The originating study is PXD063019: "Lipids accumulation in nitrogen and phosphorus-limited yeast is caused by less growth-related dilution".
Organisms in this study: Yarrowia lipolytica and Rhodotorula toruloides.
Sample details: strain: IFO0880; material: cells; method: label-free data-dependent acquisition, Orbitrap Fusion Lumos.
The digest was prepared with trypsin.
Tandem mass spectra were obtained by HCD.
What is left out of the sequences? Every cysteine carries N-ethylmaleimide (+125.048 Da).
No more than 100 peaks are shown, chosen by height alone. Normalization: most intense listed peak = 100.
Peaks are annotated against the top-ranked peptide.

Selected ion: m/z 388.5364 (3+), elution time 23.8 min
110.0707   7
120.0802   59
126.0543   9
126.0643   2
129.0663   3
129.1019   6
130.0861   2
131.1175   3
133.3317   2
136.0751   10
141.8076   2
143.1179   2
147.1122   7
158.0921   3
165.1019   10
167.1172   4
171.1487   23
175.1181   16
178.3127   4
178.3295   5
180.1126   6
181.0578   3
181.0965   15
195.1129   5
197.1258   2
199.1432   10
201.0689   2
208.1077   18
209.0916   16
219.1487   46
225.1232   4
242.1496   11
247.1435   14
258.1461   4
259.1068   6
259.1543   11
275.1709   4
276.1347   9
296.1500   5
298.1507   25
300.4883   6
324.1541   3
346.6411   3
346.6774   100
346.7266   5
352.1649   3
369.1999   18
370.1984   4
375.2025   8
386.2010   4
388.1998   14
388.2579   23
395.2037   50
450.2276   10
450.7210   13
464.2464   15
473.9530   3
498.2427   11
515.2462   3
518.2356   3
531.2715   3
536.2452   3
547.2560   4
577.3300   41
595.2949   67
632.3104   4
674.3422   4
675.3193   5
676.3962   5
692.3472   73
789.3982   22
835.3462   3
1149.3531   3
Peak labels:
imm H: 110.0707
imm F: 120.0802
y(1)-NH3: 158.0921
internal PP-CO: 167.1172
y(1): 175.1181
internal PP: 195.1129
a(2): 219.1487
b(2): 247.1435
internal FQ: 276.1347
y(5)++: 298.1507
internal PPE: 324.1541
y(6)++: 346.6774
y(3): 369.1999
b(3): 375.2025
y(7)-H2O++: 386.2010
y(7)++: 395.2037
y(8)-H2O++: 450.2276
y(8)-NH3++: 450.7210
y(4): 498.2427
internal PPEGH: 518.2356
y(5): 595.2949
y(6)-H2O: 674.3422
y(6)-NH3: 675.3193
y(6): 692.3472
y(7): 789.3982
ID: VFQPPPEGHR
ID confidence: 0.99
Competing matches: nothing close
Modified residues: none; Formula: C53H78N16O14; Monoisotopic mass: 1162.5883 Da; Mass error: -0.8 ppm; Explained intensity: 62%; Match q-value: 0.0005; Measured neutral mass: 1162.587 Da